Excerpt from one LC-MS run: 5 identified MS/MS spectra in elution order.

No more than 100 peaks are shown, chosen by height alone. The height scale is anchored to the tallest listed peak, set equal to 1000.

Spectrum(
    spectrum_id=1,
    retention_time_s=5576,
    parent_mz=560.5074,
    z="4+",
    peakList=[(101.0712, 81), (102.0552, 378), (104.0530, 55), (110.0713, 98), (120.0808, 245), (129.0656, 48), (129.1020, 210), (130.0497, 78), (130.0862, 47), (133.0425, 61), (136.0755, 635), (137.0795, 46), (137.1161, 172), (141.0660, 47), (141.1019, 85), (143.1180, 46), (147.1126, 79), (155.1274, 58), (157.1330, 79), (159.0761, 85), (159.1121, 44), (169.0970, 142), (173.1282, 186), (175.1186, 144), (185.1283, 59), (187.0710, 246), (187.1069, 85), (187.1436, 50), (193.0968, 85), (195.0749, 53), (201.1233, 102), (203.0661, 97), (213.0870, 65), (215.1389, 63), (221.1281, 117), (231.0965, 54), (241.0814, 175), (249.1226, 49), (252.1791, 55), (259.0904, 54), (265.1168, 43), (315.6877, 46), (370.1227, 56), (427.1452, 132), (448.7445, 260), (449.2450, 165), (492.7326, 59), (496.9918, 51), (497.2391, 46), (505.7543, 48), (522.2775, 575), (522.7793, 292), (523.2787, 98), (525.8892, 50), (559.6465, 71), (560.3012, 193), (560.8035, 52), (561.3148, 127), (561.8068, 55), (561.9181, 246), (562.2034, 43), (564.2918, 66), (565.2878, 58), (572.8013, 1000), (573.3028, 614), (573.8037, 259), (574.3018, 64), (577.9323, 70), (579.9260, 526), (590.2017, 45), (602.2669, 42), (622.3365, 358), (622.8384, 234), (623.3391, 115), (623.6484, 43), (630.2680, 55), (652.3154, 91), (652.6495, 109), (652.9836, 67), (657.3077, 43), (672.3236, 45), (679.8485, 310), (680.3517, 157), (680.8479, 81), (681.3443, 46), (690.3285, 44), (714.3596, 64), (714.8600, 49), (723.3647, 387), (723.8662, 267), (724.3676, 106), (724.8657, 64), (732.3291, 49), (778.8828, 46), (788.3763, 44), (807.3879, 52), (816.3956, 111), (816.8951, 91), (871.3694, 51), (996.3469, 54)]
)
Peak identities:
* 572.8013 = y9++
* 136.0755 = Imm-Y
* 573.3028 = y9++ 13C
* 522.2775 = y8++
* 723.3647 = y12++
* 102.0552 = a1
* 622.3365 = y10++
* 679.8485 = y11++
* 522.7793 = y8++ 13C
* 723.8662 = y12++ 13C
* 448.7445 = y7++
* 573.8037 = y9++ 13C2
* 187.0710 = EG internal
* 120.0808 = Imm-F
* 622.8384 = y10++ 13C
* 173.1282 = VT-CO internal
* 241.0814 = b2-H2O
* 449.2450 = y7++ 13C
* 680.3517 = y11++ 13C
* 175.1186 = y1
* 169.0970 = SV-H2O internal
* 427.1452 = b4-H2O
* 221.1281 = TF-CO internal
* 623.3391 = y10++ 13C2
* 816.3956 = y14++
* 724.3676 = y12++ 13C2
* 201.1233 = VT internal
* 523.2787 = y8++ 13C2
* 110.0713 = Imm-H
* 203.0661 = SD internal
* 816.8951 = y14++ 13C
* 159.0761 = EG-CO internal
* 187.1069 = SV internal
* 680.8479 = y11++ 13C2
* 101.0712 = Imm-Q
* 564.2918 = y9-NH3++
* 574.3018 = y9++ 13C3
* 714.3596 = y12-H2O++
* 724.8657 = y12++ 13C3
* 370.1227 = b3-H2O
* 996.3469 = b9
* 231.0965 = a2
* 259.0904 = b2
* 807.3879 = y14-H2O++
* 249.1226 = TF internal
* 714.8600 = y12-H2O++ 13C
* 681.3443 = y11++ 13C3
* 137.0795 = Imm-Y 13C
* 778.8828 = y13-H2O++
* 159.1121 = SV-CO internal
Candidate peptides:
* EEEGYGESDVTFSVNQHRR: firm
Modifications: none
Calculated mass: 2237.9938 Da
Protein: Synemin (SYNM, O15061)
Location: 786-804
Precursor neutral mass: 2238.000 Da

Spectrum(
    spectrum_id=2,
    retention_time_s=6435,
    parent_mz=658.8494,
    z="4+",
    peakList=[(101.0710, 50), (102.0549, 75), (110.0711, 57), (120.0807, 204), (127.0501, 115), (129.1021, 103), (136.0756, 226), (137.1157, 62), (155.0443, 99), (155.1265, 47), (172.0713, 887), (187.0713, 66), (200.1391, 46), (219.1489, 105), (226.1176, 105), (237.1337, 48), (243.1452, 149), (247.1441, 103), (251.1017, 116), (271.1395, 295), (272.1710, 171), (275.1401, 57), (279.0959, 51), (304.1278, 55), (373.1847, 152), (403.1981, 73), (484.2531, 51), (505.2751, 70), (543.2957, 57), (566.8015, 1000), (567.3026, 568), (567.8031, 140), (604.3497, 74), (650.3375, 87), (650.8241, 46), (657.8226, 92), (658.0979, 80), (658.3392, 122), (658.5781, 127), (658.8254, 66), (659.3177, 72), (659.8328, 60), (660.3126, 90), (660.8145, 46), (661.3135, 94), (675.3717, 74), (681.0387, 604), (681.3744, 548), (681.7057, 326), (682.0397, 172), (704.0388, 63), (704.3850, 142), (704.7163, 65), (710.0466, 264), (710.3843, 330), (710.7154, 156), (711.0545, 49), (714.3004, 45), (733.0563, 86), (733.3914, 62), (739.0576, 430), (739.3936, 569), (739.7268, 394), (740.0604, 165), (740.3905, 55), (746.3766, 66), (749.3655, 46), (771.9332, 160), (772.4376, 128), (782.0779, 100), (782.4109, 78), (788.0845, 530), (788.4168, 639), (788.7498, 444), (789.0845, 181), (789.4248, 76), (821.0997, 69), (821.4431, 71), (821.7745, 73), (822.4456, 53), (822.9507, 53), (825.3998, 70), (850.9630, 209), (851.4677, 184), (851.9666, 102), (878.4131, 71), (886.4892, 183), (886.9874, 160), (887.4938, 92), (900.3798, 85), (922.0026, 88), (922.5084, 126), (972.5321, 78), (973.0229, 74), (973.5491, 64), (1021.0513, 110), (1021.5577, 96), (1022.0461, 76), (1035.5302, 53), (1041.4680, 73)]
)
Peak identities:
* 172.0713 = b2
* 788.4168 = y24+++ 13C
* 681.0387 = y21+++
* 739.3936 = y23+++ 13C
* 681.3744 = y21+++ 13C
* 788.0845 = y24+++
* 788.7498 = y24+++ 13C2
* 739.0576 = y23+++
* 739.7268 = y23+++ 13C2
* 710.3843 = b22+++ 13C
* 681.7057 = y21+++ 13C2
* 271.1395 = b3
* 710.0466 = b22+++
* 850.9630 = y17++
* 120.0807 = Imm-F
* 851.4677 = y17++ 13C
* 886.4892 = y18++
* 789.0845 = y24+++ 13C3
* 682.0397 = y21+++ 13C3
* 740.0604 = y23+++ 13C3
* 886.9874 = y18++ 13C
* 771.9332 = y15++
* 710.7154 = b22+++ 13C2
* 243.1452 = a3
* 772.4376 = y15++ 13C
* 922.5084 = y19++ 13C
* 1021.0513 = y21++
* 219.1489 = VF-CO internal
* 247.1441 = VF internal
* 851.9666 = y17++ 13C2
* 155.0443 = b2-NH3
* 1021.5577 = y21++ 13C
* 887.4938 = y18++ 13C2
* 922.0026 = y19++
* 972.5321 = y20++
* 102.0549 = Imm-E
* 604.3497 = y6
* 505.2751 = y5
* 821.0997 = y25+++
* 711.0545 = b22+++ 13C3
Candidate peptides:
* GNVFSSPTAAGTPNKETAGLKVGVSSR: firm
Modifications: none
Calculated mass: 2631.3616 Da
Protein: Caldesmon (CALD1, Q05682)
Location: 719-745
Precursor neutral mass: 2631.368 Da

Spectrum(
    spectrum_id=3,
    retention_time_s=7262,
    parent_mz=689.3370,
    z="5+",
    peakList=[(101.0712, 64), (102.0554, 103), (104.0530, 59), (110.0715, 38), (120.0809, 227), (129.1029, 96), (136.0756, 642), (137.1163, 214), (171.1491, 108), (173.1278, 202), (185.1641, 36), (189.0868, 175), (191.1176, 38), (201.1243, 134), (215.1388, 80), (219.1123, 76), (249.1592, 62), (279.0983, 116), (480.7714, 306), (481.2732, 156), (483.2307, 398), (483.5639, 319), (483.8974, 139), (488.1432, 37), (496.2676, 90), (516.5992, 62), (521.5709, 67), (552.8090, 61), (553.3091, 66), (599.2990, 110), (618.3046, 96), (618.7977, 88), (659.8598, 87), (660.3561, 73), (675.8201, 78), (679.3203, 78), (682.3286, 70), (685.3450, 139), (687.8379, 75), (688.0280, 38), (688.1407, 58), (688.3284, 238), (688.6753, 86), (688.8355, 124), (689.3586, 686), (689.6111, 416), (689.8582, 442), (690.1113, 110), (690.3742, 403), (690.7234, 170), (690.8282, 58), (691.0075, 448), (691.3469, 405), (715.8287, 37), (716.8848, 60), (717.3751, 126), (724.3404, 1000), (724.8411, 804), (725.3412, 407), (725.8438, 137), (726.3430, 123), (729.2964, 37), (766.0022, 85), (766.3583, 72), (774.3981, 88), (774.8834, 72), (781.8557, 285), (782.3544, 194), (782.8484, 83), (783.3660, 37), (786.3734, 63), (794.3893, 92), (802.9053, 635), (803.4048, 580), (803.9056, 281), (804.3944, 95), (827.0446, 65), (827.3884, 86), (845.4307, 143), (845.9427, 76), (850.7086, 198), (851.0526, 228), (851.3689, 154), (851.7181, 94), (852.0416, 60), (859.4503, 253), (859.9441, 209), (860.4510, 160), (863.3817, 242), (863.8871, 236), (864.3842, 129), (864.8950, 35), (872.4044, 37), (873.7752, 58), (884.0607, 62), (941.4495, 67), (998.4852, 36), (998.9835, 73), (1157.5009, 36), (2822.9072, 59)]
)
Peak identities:
* 724.3404 = y12++
* 724.8411 = y12++ 13C
* 136.0756 = Imm-Y
* 802.9053 = b15++
* 803.4048 = b15++ 13C
* 725.3412 = y12++ 13C2
* 483.2307 = y12+++
* 483.5639 = y12+++ 13C
* 480.7714 = y8++
* 781.8557 = y13++
* 803.9056 = b15++ 13C2
* 859.4503 = b16++
* 863.3817 = y14++
* 863.8871 = y14++ 13C
* 120.0809 = Imm-F
* 782.3544 = y13++ 13C
* 481.2732 = y8++ 13C
* 483.8974 = y12+++ 13C2
* 725.8438 = y12++ 13C3
* 864.3842 = y14++ 13C2
* 279.0983 = YD internal
* 102.0554 = Imm-E
* 618.3046 = y10++
* 794.3893 = b15-NH3++
* 496.2676 = b9++
* 774.3981 = b14++
* 659.8598 = b12++
* 215.1388 = b2
* 675.8201 = y11++
* 660.3561 = b12++ 13C
* 998.9835 = b18++ 13C
* 521.5709 = y13+++
* 553.3091 = b10++ 13C
* 516.5992 = b14+++
* 552.8090 = b10++
* 716.8848 = b13++
* 110.0715 = Imm-H
* 715.8287 = y12-NH3++
* 488.1432 = DPDC[Carbamidomethyl] internal
* 998.4852 = b18++
Candidate peptides:
* TLVRPSEHALVDNDGLYDPDC[Carbamidomethyl]DPEGRFKAR: good
Modifications: carbamidomethylation on C21
Calculated mass: 3441.6372 Da
Protein: Tumor-associated calcium signal transducer 2 (TACSTD2, P09758)
Location: 88-117
Precursor neutral mass: 3441.649 Da

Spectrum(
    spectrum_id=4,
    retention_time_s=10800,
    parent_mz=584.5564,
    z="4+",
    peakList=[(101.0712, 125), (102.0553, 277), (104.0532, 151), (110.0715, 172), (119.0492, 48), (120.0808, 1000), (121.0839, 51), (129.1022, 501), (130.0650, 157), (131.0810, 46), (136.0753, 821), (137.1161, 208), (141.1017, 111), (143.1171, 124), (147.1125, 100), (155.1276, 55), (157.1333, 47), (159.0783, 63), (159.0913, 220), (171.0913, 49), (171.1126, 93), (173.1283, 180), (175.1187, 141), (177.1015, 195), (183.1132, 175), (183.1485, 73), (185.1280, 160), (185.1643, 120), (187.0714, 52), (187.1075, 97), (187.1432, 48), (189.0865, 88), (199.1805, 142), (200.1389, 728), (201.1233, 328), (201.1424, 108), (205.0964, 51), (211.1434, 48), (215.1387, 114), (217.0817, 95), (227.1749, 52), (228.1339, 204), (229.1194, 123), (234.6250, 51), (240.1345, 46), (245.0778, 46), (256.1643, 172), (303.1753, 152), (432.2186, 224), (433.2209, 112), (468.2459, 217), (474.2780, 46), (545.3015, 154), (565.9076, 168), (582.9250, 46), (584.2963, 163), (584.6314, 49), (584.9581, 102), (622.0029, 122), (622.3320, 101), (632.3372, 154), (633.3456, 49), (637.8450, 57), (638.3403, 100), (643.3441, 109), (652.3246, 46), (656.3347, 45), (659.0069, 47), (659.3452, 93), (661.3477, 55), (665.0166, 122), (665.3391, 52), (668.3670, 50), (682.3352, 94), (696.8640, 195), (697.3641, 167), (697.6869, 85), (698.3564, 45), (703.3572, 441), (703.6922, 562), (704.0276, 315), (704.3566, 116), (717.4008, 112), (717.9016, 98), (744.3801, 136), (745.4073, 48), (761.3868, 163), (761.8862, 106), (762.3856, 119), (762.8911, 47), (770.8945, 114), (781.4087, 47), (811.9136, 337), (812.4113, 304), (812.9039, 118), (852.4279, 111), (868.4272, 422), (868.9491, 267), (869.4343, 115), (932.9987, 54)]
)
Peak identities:
* 136.0753 = Imm-Y
* 200.1389 = a2
* 703.6922 = y18+++ 13C
* 703.3572 = y18+++
* 811.9136 = y14++
* 704.0276 = y18+++ 13C2
* 812.4113 = y14++ 13C
* 102.0553 = Imm-E
* 432.2186 = y3
* 228.1339 = b2
* 696.8640 = y12++
* 697.3641 = y12++ 13C
* 761.3868 = y13++
* 632.3372 = y5
* 545.3015 = y4
* 303.1753 = y2
* 175.1187 = y1
* 101.0712 = Imm-Q
* 665.0166 = y17+++
* 622.0029 = y16+++
* 762.3856 = y13++ 13C2
* 704.3566 = y18+++ 13C3
* 770.8945 = b14++
* 433.2209 = y3 13C
* 852.4279 = y7
* 201.1424 = a2 13C
* 761.8862 = y13++ 13C
* 622.3320 = y16+++ 13C
* 661.3477 = y11++
* 633.3456 = y5 13C
* 762.8911 = y13++ 13C3
Candidate peptides:
* NIDEKLTEAARELGYSLEQR: firm
Modifications: none
Calculated mass: 2334.1816 Da
Protein: Histone PARylation factor 1 (HPF1, Q9NWY4)
Location: 187-206
Precursor neutral mass: 2334.196 Da

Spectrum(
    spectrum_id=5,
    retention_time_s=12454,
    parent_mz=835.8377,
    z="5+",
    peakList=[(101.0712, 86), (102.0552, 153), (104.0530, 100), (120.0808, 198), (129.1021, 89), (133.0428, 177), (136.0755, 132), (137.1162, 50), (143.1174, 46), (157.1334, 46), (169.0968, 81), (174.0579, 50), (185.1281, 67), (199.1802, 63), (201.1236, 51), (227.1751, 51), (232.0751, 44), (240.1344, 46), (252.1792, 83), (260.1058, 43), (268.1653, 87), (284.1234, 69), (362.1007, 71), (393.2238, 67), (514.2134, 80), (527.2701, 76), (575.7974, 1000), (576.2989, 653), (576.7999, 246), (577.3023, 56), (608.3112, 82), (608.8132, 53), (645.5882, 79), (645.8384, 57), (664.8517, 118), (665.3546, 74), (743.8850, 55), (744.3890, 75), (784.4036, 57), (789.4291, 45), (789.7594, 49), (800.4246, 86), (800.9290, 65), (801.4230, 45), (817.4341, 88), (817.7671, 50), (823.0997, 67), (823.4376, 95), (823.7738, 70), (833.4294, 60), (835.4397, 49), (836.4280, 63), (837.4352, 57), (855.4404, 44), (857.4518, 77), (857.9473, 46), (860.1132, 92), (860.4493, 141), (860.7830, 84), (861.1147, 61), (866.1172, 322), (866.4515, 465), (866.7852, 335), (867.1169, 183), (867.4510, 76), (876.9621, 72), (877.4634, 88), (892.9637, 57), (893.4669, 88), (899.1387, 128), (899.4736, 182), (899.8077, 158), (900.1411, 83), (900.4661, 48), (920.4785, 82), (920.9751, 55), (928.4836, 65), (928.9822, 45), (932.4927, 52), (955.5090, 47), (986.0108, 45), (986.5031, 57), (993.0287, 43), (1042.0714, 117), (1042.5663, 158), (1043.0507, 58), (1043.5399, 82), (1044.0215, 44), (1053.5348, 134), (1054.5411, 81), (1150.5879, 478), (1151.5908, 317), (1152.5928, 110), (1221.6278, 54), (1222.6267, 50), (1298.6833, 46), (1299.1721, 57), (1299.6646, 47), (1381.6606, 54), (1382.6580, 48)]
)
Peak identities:
* 575.7974 = y10++
* 576.2989 = y10++ 13C
* 1150.5879 = y10
* 866.4515 = b25+++ 13C
* 866.7852 = b25+++ 13C2
* 866.1172 = b25+++
* 1151.5908 = y10 13C
* 576.7999 = y10++ 13C2
* 120.0808 = Imm-F
* 867.1169 = b25+++ 13C3
* 899.4736 = b26+++ 13C
* 133.0428 = Imm-C(cam)
* 1042.5663 = b20++ 13C
* 899.8077 = b26+++ 13C2
* 102.0552 = Imm-E
* 1053.5348 = y9
* 136.0755 = Imm-Y
* 899.1387 = b26+++
* 664.8517 = b12++
* 1042.0714 = b20++
* 1152.5928 = y10 13C2
* 104.0530 = Imm-M
* 823.4376 = b24+++ 13C
* 893.4669 = b17++ 13C
* 268.1653 = VPA internal
* 800.4246 = b15++
* 101.0712 = Imm-Q
* 900.1411 = b26+++ 13C3
* 608.3112 = b11++
* 169.0968 = PA internal
* 1054.5411 = y9 13C
* 514.2134 = PADTE internal
* 857.4518 = b16++
* 527.2701 = y9++
* 744.3890 = b14++ 13C
* 665.3546 = b12++ 13C
* 823.7738 = b24+++ 13C2
* 284.1234 = PAD internal
* 823.0997 = b24+++
* 393.2238 = y3
* 928.4836 = b18++
* 800.9290 = b15++ 13C
* 199.1802 = LI-CO internal
* 892.9637 = b17++
* 784.4036 = y6
* 577.3023 = y10++ 13C3
* 743.8850 = b14++
* 1221.6278 = y11
* 1381.6606 = y12
* 608.8132 = b11++ 13C
* 227.1751 = LI internal
* 201.1236 = SL internal
* 1222.6267 = y11 13C
* 789.7594 = b23+++ 13C
* 1382.6580 = y12 13C
* 857.9473 = b16++ 13C
* 1298.6833 = b25++
* 928.9822 = b18++ 13C
* 789.4291 = b23+++
* 232.0751 = C[Carbamidomethyl]A internal
* 855.4404 = y7
* 260.1058 = VC[Carbamidomethyl] internal
Candidate peptides:
* MN[Deamidated]GRKQSLGELIGTLNAAKVPADTEVVC[Carbamidomethyl]APPTAYIDFAR: good
* MNGRKQ[Deamidated]SLGELIGTLNAAKVPADTEVVC[Carbamidomethyl]APPTAYIDFAR: speculative
Modifications: deamidation on N2 and carbamidomethylation on C28
Calculated mass: 4174.1191 Da
Protein: Triosephosphate isomerase (TPI1, P60174)
Location: 15-53
Precursor neutral mass: 4174.152 Da

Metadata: The sample material stems from Homo sapiens. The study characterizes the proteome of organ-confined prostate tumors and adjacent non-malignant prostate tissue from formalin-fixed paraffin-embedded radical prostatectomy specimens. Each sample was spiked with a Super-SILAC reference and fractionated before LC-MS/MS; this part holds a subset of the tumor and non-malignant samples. The sample: material: prostate tissue (FFPE radical prostatectomy); extract: whole cell protein extract, SAX fractionated; method: Super-SILAC spike-in reference, Q Exactive. The proteins were cleaved with trypsin. Peptide fragmentation: HCD.